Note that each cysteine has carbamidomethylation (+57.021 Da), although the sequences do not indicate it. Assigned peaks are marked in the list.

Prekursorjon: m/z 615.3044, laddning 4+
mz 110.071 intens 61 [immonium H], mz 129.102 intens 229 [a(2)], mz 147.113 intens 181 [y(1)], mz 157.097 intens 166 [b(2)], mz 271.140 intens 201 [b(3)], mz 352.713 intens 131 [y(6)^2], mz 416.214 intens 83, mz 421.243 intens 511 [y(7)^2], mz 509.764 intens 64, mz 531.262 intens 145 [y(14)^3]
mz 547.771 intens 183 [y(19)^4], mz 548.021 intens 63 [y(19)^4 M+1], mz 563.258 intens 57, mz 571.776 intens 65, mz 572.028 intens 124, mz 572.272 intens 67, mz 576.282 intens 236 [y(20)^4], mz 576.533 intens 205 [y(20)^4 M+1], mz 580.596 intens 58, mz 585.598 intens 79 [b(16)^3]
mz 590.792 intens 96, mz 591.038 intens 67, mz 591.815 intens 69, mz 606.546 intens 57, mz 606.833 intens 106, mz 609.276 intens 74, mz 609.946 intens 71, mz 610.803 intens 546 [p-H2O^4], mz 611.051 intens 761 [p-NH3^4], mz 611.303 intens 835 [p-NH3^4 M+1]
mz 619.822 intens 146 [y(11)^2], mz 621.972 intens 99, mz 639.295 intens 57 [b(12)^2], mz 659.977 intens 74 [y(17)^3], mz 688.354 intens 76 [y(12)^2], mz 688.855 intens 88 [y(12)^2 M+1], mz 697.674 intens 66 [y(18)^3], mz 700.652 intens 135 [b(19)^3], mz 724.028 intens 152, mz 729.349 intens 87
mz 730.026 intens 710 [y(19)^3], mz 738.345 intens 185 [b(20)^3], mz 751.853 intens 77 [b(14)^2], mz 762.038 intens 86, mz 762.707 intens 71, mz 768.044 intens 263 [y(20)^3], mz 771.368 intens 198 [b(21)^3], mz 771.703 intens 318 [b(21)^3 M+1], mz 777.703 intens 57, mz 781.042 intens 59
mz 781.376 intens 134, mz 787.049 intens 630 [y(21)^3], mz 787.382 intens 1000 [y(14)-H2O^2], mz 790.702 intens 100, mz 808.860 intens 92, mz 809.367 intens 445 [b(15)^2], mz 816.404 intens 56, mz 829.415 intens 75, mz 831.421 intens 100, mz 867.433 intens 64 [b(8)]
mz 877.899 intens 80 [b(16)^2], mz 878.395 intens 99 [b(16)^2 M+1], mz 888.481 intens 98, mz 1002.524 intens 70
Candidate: VGNPLDRDTDHGPQN(deam)HHAHLVK (probable); alternatively VGNPLDRDTDHGPQ(deam)NHHAHLVK (unlikely)
The site of the modification is ambiguous.
Modifications: deamidation on N15
Molecular formula: C104H160N36O34
Calculated monoisotopic mass: 2457.1898 Da
Species: Homo sapiens
Measured neutral mass: 2457.188 Da
Stretches of unproven order: D6-D8, T9-D10, P13-Q14, H17-H19

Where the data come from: Organism(s): Homo sapiens. Sample conditions: clinical group: histologically normal; time: adult; material: liver; extract: SDS-PAGE gel protein fractionation; method: gel fractionation, LTQ Orbitrap Velos; fraction: 03. For digestion, trypsin was used. Fragmentation by HCD.